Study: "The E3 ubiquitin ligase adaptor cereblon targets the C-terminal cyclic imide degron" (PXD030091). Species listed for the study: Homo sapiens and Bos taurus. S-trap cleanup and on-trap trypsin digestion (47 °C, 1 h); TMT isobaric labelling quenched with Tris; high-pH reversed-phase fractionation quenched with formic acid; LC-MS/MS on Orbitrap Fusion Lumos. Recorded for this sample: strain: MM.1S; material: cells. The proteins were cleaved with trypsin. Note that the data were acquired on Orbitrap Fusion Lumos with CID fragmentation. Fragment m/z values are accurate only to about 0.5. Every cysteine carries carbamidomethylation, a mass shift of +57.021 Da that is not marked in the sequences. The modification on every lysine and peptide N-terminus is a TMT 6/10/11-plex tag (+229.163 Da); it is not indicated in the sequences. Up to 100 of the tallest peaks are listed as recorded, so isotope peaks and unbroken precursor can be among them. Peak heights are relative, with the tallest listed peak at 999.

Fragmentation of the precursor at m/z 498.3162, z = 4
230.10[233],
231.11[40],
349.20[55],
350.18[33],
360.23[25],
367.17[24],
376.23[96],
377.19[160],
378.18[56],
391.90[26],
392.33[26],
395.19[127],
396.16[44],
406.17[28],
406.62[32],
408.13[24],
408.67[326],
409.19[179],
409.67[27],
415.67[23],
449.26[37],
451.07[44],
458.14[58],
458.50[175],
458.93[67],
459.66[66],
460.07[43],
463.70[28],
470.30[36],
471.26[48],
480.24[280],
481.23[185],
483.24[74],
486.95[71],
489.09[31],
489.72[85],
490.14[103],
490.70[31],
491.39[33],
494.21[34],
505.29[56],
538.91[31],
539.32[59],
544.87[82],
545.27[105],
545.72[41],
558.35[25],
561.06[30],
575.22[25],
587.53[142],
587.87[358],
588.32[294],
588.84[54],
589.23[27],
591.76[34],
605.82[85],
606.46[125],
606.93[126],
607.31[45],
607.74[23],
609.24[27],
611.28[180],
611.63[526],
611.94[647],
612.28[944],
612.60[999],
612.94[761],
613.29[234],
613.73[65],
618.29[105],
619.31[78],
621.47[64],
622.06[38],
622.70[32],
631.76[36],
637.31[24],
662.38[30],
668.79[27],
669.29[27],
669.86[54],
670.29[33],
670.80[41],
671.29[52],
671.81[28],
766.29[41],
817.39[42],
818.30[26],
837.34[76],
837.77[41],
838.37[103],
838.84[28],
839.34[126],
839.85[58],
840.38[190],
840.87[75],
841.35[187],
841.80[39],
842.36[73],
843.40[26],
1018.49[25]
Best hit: GKGDKAQIEK, probability 0.90
Modifications: only the fixed ones
Chemical formula: C77[13C]16H160N18[15N]4O24
Monoisotopic mass: 1989.2394 Da
Mass error: -1.9 ppm
Backbone bonds with an ion: 5 of 9
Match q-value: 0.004
Order not fixed by the main ion series: G1-D4, A6-Q7
Assignments: 376.23 y1, 408.67 b4^2+, 458.50 b7^3+, 505.29 y2, 587.53 b5^2+, 588.32 y6^2+, 618.29 y3